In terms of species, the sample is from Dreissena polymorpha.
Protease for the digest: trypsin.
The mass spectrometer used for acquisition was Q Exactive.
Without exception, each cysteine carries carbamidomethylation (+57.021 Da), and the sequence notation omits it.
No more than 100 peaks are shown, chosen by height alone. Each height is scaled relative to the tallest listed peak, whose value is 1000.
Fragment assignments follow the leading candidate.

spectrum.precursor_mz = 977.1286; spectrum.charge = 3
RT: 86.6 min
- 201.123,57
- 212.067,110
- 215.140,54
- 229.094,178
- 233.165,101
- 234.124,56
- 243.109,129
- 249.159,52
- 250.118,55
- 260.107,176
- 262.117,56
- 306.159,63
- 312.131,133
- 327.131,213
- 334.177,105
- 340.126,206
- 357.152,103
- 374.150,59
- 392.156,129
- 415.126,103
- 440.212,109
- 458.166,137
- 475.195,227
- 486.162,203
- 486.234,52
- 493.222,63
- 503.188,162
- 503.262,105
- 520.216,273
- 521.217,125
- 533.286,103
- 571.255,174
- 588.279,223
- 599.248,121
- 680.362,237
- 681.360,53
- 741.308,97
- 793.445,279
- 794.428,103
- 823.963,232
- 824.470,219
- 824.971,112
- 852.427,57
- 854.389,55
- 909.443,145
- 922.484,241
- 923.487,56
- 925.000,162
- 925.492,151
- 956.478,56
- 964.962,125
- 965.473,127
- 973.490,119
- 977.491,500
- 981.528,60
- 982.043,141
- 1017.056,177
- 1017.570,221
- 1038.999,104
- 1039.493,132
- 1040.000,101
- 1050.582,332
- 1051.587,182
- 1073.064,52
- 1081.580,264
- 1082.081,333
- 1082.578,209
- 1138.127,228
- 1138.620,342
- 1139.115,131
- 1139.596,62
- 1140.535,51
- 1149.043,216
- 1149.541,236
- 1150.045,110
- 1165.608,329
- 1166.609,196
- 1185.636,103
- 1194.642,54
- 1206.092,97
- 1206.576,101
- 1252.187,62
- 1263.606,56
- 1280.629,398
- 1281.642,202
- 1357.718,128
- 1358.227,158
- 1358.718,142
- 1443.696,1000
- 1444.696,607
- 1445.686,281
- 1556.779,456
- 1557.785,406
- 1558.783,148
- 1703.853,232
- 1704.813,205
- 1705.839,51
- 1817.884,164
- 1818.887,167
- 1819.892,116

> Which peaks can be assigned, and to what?
229.094 [int. NN], 234.124 [int. NF-CO], 243.109 [b3], 260.107 [int. MQ], 262.117 [int. NF], 306.159 [y2], 334.177 [int. YIG], 340.126 [b4-NH3], 357.152 [b4], 374.150 [int. MQN], 392.156 [int. NNY], 503.188 [b5-NH3], 503.262 [int. QNFI], 520.216 [b5], 521.217 [int. MQNF], 533.286 [y4], 680.362 [y5], 681.360 [y5 M+1], 793.445 [y6], 852.427 [y13^2], 909.443 [y14^2], 922.484 [y7], 923.487 [y7 M+1], 964.962 [y15-NH3^2], 973.490 [y15^2], 1038.999 [y16^2], 1039.493 [y16^2 M+1], 1040.000 [y16^2 M+2], 1050.582 [y8], 1051.587 [y8 M+1], 1140.535 [y18-NH3^2], 1149.043 [y18^2], 1149.541 [y18^2 M+1], 1150.045 [y18^2 M+2], 1165.608 [y9], 1166.609 [y9 M+1], 1263.606 [y10-NH3], 1280.629 [y10], 1281.642 [y10 M+1], 1443.696 [y11], 1444.696 [y11 M+1], 1556.779 [y12], 1557.785 [y12 M+1], 1558.783 [y12 M+2], 1703.853 [y13], 1817.884 [y14], 1818.887 [y14 M+1], 1819.892 [y14 M+2]

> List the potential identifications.
GANNYIGYMQNFIYDDKEIFNLMR
Match confidence: 0.99

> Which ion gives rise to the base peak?
That's y11 at m/z 1443.696, in other words the last 11 residues (YDDKEIFNLMR), charge 1+.

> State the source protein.
Uncharacterized protein (DPMN_186528, A0A9D4DNF8), residues 607 to 630.

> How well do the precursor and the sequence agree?
m/z calculated: 977.1264. Resulting error: +2.2 ppm.

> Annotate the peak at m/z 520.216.
Ion b5 is the peak at m/z 520.216: the first 5 residues (GANNY), charge 1+.